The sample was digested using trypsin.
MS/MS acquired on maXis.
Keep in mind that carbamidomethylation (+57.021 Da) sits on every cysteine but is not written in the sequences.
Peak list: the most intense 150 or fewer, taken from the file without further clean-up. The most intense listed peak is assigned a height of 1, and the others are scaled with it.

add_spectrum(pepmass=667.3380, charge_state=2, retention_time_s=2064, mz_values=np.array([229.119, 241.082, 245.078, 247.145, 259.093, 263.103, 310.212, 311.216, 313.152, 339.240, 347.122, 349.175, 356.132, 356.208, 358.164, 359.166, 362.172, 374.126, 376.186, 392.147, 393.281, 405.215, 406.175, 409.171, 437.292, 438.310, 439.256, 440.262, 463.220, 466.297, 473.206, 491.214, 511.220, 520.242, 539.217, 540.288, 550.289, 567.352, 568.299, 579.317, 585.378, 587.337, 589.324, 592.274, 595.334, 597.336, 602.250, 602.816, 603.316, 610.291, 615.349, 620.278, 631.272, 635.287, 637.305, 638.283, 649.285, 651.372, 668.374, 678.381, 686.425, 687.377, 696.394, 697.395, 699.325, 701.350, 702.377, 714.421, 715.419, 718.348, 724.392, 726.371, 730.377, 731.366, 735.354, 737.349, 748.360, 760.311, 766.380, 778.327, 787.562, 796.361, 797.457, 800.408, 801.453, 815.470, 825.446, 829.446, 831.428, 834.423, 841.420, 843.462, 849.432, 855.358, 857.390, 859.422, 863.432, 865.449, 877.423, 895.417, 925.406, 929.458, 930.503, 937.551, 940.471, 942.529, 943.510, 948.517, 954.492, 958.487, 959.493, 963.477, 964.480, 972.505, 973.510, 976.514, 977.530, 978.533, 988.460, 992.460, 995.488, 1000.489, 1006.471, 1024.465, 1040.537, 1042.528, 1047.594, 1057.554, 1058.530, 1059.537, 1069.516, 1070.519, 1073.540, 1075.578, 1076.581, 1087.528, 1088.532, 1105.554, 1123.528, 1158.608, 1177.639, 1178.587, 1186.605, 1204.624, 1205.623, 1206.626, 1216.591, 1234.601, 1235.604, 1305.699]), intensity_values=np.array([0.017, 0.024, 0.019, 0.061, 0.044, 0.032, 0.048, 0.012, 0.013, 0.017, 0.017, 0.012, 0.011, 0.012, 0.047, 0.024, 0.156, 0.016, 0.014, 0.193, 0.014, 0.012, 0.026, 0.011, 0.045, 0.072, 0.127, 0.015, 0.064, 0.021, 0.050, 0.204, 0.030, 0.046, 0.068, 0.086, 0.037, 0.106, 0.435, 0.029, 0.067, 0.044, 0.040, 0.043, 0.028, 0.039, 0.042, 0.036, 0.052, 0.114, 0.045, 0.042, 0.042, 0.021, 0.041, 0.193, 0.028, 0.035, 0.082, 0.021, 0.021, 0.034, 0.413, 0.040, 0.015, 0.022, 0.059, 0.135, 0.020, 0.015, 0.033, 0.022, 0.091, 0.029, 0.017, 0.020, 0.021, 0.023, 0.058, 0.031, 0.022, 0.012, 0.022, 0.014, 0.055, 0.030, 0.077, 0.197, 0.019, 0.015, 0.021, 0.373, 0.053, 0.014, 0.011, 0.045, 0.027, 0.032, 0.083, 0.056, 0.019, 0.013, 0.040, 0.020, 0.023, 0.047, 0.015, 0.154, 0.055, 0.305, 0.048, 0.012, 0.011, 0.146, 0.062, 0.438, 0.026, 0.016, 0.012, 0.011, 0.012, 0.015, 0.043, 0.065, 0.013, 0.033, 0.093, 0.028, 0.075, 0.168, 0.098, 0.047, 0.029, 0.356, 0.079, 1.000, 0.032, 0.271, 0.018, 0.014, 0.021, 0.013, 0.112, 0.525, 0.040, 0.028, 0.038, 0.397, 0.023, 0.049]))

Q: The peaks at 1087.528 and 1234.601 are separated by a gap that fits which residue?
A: A residue mass of 147.068, that of phenylalanine (F), matches the observed gap of 147.073.

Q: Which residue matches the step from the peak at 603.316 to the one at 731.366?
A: Observed 128.050, residue mass 128.059, matched to glutamine (Q).

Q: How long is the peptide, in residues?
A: 12 residues.

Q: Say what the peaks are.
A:
247.145 b2
358.164 y4-H2O
359.166 y4-H2O iso1
362.172 b3
376.186 y4
603.316 b5
731.366 b6
841.420 y8-H2O
859.422 y8
930.503 a8
940.471 b8-H2O
954.492 y9-H2O
958.487 b8
959.493 b8 iso1
972.505 y9
973.510 y9 iso1
1069.516 y10-H2O
1070.519 y10-H2O iso1
1087.528 y10
1088.532 y10 iso1
1216.591 y11-H2O
1234.601 y11
1235.604 y11 iso1

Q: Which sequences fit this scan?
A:
1) VFDLQQNLGSVN (confidence 95%)

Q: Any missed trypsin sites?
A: No missed cleavages.

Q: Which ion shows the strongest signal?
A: Assignment for m/z 1087.528: y10, i.e. the last 10 residues (DLQQNLGSVN), charge 1+.

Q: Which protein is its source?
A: Laminin subunit alpha-5 (LAMA5, O15230), residues 3276 to 3287.